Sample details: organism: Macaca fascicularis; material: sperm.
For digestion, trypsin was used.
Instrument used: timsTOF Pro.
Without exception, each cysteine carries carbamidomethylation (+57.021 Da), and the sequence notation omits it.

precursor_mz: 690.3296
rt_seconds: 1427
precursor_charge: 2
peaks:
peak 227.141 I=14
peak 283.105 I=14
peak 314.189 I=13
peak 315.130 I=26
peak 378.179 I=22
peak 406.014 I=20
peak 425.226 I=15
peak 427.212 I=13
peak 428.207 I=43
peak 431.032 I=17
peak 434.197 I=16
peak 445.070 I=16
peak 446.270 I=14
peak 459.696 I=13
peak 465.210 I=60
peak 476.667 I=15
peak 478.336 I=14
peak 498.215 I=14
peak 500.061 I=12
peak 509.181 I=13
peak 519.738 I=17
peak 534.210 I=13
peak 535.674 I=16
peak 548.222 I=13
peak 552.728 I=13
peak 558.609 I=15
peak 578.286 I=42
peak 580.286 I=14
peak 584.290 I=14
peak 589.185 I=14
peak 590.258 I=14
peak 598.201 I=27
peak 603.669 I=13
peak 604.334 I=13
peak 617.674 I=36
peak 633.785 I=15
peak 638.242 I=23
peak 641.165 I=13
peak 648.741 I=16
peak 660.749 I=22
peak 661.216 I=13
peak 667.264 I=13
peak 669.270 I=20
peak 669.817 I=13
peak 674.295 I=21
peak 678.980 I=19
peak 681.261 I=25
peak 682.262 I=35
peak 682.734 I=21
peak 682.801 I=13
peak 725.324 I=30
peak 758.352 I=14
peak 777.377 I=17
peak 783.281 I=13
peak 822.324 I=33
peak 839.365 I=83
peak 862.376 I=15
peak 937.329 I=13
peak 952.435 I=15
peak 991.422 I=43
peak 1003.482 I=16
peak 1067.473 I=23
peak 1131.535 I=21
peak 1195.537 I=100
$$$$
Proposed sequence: IAGADINM[+15.9949]LSACK (confident, 99%)
Mods: oxidation on M8; Chemical formula: C56H98N16O20S2; Bond coverage: 9 of 12; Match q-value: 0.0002; Precursor neutral mass: 1378.645 Da
Assigned peaks:
y3 378.179
b5 428.207
y4 465.210
y5 578.286
y12^2 633.785
y6 725.324
y7-17 822.324
y7 839.365
y8 952.435
y9-64 1003.482
y9 1067.473
y11-64 1131.535
y11 1195.537